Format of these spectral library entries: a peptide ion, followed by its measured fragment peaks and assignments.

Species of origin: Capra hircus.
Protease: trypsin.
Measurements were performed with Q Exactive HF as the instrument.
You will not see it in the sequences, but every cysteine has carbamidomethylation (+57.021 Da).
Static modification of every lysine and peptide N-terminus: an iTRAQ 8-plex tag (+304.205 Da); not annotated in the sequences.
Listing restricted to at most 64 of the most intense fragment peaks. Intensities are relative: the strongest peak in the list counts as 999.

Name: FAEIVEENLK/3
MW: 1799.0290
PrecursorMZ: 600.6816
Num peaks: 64
102.055 236 immonium E
129.102 21
130.086 17
139.086 24
141.094 43
141.104 28
143.109 26
145.100 62
147.109 87
149.117 22
153.108 16
159.104 18
183.113 21
185.165 20 int(IV-CO)
188.110 18
200.140 34
201.088 27 int(AE)
201.123 43 int(VE-CO)
201.182 147
203.184 99
205.190 41
213.088 18
213.160 15 int(IV)
215.119 15
219.192 127
221.194 70
223.201 30
226.082 33 int(EN-H2O)
229.118 63 int(VE)
231.099 23
241.082 63 int(EE-H2O)
244.093 20 int(EN)
259.093 35 int(EE)
262.161 14
294.146 16
305.209 78 intact tag
326.682 25
355.124 43 int(EEN-H2O)
373.135 14 int(EEN)
424.283 46 a1
450.314 21
451.315 373 y1
452.274 243 b1
495.319 28 a2
522.312 15
523.314 229 b2
564.399 88 y2
574.383 18
624.362 107 a3
651.354 47
652.357 999 b3
661.416 23 y3-NH3
678.442 59 y3
737.447 60 a4
764.447 26
765.441 410 b4
790.457 26 y4-NH3
807.480 34 y4
836.518 16 a5
864.509 113 b5
919.502 25 y5-NH3
936.526 28 y5
993.552 55 b6
1122.592 19 b7
Certainty: 99%

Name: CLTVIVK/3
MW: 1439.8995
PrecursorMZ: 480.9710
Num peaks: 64
110.071 38
129.103 76
130.087 55
133.043 149 immonium C(cam)
139.087 52
141.091 128
141.104 47
143.104 67
145.100 165
147.109 215
149.117 43
153.108 242
159.104 47
161.622 72
163.112 55
173.129 66
185.165 237 int(VI-CO)
191.106 57
197.129 82
201.182 431
203.184 223
205.190 97
213.115 45
213.160 67 int(VI)
215.119 77
219.126 108
219.193 328
221.195 216
223.201 69
227.406 50
227.438 71
231.126 59
233.125 208
305.209 201 intact tag
317.187 41
322.234 40
331.184 269
332.201 51
340.189 164
357.160 111
366.722 86
374.230 347
418.292 34
437.246 130 a1
450.311 54
451.315 999 y1
461.300 45
464.239 53
465.240 970 b1
487.313 74
550.389 614
578.324 419 b2
635.348 203
651.380 64 a3
660.361 57
661.361 968 b3-H2O
663.467 218 y3
679.371 565 b3
734.417 41
750.445 97 a4
760.430 204 b4-H2O
762.533 37 y4
778.442 295 b4
891.519 47 b5
Certainty: 99%

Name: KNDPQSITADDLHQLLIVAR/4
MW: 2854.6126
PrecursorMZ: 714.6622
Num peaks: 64
110.071 999 immonium H
139.087 117
141.092 175
145.101 175
147.109 317
159.105 95
171.114 141
175.119 242 y1
183.149 186
199.108 362
201.183 494
203.184 378
205.191 205
217.135 122
219.193 441
221.195 268
223.201 172
226.119 221
227.415 135
229.130 98 y2-NH3
266.126 127
305.208 235
313.152 124 int(PQS)
314.150 94
331.231 246
342.131 127
369.258 111 b1²⁺
376.246 104
426.279 127 b2²⁺
451.314 616
452.277 196
458.308 98 y4
475.294 125 y8²⁺
483.291 153
483.791 953 b3²⁺
509.295 183
555.332 232
556.321 117
564.401 280
571.393 202 y5
596.350 171 b5²⁺
622.376 119
630.861 103 b6-H2O²⁺
639.868 136 b6²⁺
661.463 551
661.871 117
662.367 122
684.479 309 y6
725.901 220
726.388 173
748.393 102
751.424 211
782.435 333
783.428 125
795.514 96 y7-NH3
812.536 496 y7
864.507 180
897.473 288 b11²⁺
949.583 209 y8
966.565 168 b3
976.630 107
977.603 137
1123.697 388
1464.832 108 y13
Certainty: 99%